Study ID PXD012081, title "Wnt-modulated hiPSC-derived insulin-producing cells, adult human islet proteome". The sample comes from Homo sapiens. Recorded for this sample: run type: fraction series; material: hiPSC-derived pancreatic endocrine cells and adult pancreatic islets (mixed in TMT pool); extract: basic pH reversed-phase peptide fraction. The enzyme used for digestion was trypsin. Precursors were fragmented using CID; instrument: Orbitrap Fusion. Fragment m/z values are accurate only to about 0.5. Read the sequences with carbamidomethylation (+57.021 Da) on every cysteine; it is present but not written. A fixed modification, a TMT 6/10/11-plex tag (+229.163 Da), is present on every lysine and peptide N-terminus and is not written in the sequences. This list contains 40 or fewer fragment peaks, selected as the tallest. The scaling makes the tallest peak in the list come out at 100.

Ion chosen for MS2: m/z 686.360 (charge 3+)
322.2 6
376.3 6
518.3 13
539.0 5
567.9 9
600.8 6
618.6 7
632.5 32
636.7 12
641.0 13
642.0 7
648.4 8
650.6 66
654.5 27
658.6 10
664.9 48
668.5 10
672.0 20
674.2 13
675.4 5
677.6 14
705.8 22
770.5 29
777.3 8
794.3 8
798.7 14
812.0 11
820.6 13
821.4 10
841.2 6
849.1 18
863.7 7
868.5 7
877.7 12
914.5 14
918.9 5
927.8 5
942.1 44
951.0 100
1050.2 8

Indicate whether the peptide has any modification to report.
No, there is none to report.

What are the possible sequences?
* MTGEEKEFETIER (confidence 99%)

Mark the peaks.
518.3	y4+
567.9	b6++
632.5	b7++
641.0	y8++
648.4	b4+
705.8	b8++ or y9++
777.3	b5+
794.3	y6+
798.7	y11++
812.0	b10-H2O++
849.1	y12++
868.5	b11-H2O++
877.7	b11++
942.1	b12++